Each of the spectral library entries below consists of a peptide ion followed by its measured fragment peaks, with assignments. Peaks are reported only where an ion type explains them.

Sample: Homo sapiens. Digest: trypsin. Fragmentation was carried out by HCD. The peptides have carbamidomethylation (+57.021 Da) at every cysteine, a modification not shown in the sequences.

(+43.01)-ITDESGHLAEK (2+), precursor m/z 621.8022
m=217.082 i=140 = int TD
m=240.134 i=88 = b2-H2O
m=245.077 i=38 = int DE
m=258.145 i=129 = b2
m=276.156 i=84 = y2
m=346.124 i=85 = int TDE
m=347.192 i=206 = y3
m=426.716 i=139 = y8-H2O++
m=460.277 i=168 = y4
m=493.230 i=127 = y9++
m=534.750 i=72 = y10-H2O++
m=543.756 i=443 = y10++
m=548.753 i=38 = b10++
m=597.333 i=110 = y5
m=613.284 i=119 = precursor-NH3++
m=654.355 i=203 = y6
m=724.355 i=72 = y7-NH3
m=741.390 i=529 = y7
m=783.323 i=75 = b7
m=852.418 i=91 = y8-H2O
m=870.429 i=394 = y8
m=896.413 i=41 = b8
m=985.456 i=584 = y9
m=1068.492 i=164 = y10-H2O
m=1086.504 i=999 = y10
m=1096.485 i=38 = b10
Confidence: 99%

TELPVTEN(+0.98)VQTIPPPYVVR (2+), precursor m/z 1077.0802
m=136.076 i=34 = Imm-Y
m=169.134 i=20 = int PV-CO
m=175.120 i=15 = y1
m=187.145 i=97 = int TI-CO
m=197.129 i=18 = int PV
m=203.104 i=16 = a2
m=215.140 i=43 = int TI
m=231.098 i=59 = b2
m=280.167 i=17 = int PVT-H2O
m=298.177 i=27 = int PVT
m=344.183 i=23 = b3
m=427.222 i=41 = int PVTE
m=441.238 i=15 = b4
m=540.305 i=23 = b5
m=542.248 i=37 = int PVTEN(+0.98)
m=633.378 i=19 = y5
m=730.428 i=58 = y6
m=752.376 i=23 = b7-H2O
m=810.456 i=26 = y7-NH3
m=827.481 i=999 = y7
m=905.501 i=16 = y16++
m=940.566 i=71 = y8
m=984.503 i=40 = b9
m=1041.613 i=91 = y9
m=1169.672 i=90 = y10
m=1195.594 i=29 = b11-H2O
m=1213.607 i=15 = b11
m=1268.743 i=25 = y11
m=1308.678 i=22 = b12-H2O
m=1383.774 i=51 = y12
m=1512.819 i=34 = y13
m=1613.866 i=45 = y14
m=1809.988 i=25 = y16
Confidence: 98%

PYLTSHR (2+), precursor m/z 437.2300
m=110.071 i=81 = Imm-H
m=136.075 i=132 = Imm-Y
m=157.108 i=13 = y1-H2O
m=158.092 i=22 = y1-NH3
m=175.118 i=216 = y1
m=225.097 i=23 = int SH
m=233.128 i=694 = a2
m=249.159 i=30 = int YL-CO
m=261.122 i=358 = b2
m=277.152 i=12 = int YL
m=295.150 i=35 = y2-NH3
m=307.174 i=16 = y5++
m=312.176 i=51 = y2
m=374.205 i=36 = b3
m=379.698 i=12 = y6-H2O++
m=382.181 i=24 = y3-NH3
m=388.704 i=26 = y6++
m=399.208 i=130 = y3
m=428.225 i=20 = precursor-H2O++
m=457.242 i=16 = b4-H2O
m=482.245 i=24 = y4-H2O
m=483.227 i=31 = y4-NH3
m=500.256 i=533 = y4
m=595.328 i=60 = y5-H2O
m=596.319 i=64 = y5-NH3
m=613.339 i=999 = y5
m=758.390 i=31 = y6-H2O
m=759.376 i=41 = y6-NH3
m=776.401 i=581 = y6
Confidence: 99%

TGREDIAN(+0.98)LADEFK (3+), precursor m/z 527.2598
m=102.055 i=284 = Imm-E
m=120.081 i=999 = Imm-F
m=129.103 i=588 = y1-H2O
m=130.087 i=309 = y1-NH3
m=147.113 i=542 = y1
m=159.077 i=109 = b2
m=187.071 i=191 = int AN(+0.98)
m=201.124 i=658 = int DI-CO
m=217.083 i=120 = int ED-CO
m=229.118 i=201 = int DI
m=245.078 i=114 = int ED
m=280.127 i=207 = b5++
m=294.182 i=284 = y2
m=300.157 i=101 = int DIA
m=316.115 i=56 = int ADE
m=405.214 i=52 = y3-H2O
m=423.222 i=60 = y3
m=429.701 i=104 = b8++
m=538.252 i=156 = y4
m=541.235 i=52 = b5-H2O
m=559.247 i=934 = b5
m=609.291 i=755 = y5
m=672.331 i=576 = b6
m=722.371 i=158 = y6
m=743.371 i=205 = b7
m=837.404 i=531 = y7
m=858.397 i=292 = b8
m=908.434 i=166 = y8
Confidence: 99%

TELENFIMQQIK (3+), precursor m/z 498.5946
m=101.071 i=87 = Imm-Q
m=102.055 i=31 = Imm-E
m=104.053 i=159 = Imm-M
m=120.081 i=866 = Imm-F
m=129.102 i=49 = y1-H2O
m=130.086 i=60 = y1-NH3
m=147.113 i=95 = y1
m=203.103 i=154 = a2
m=214.155 i=34 = int QI-CO
m=215.139 i=55 = int EL-CO
m=226.082 i=27 = int EN-H2O
m=231.097 i=252 = b2
m=234.124 i=34 = int NF-CO
m=242.150 i=31 = int QI
m=243.134 i=98 = int EL
m=244.093 i=47 = int EN
m=257.125 i=71 = int QQ
m=260.106 i=197 = int MQ
m=260.197 i=66 = y2
m=262.120 i=42 = int NF
m=324.180 i=38 = y5++
m=344.182 i=103 = b3
m=357.177 i=141 = int LEN
m=370.245 i=77 = y3-H2O
m=371.228 i=103 = y3-NH3
m=388.165 i=297 = int MQQ
m=388.254 i=104 = y3
m=391.161 i=26 = int ENF
m=455.213 i=30 = b4-H2O
m=473.221 i=79 = b4
m=501.248 i=81 = int IMQQ
m=504.244 i=40 = int LENF
m=516.314 i=149 = y4
m=569.258 i=51 = b5-H2O
m=587.270 i=152 = b5
m=630.330 i=33 = y5-NH3
m=647.355 i=999 = y5
m=706.340 i=31 = a6
m=716.324 i=63 = b6-H2O
m=717.314 i=74 = b6-NH3
m=734.335 i=176 = b6
m=760.438 i=154 = y6
Confidence: 99%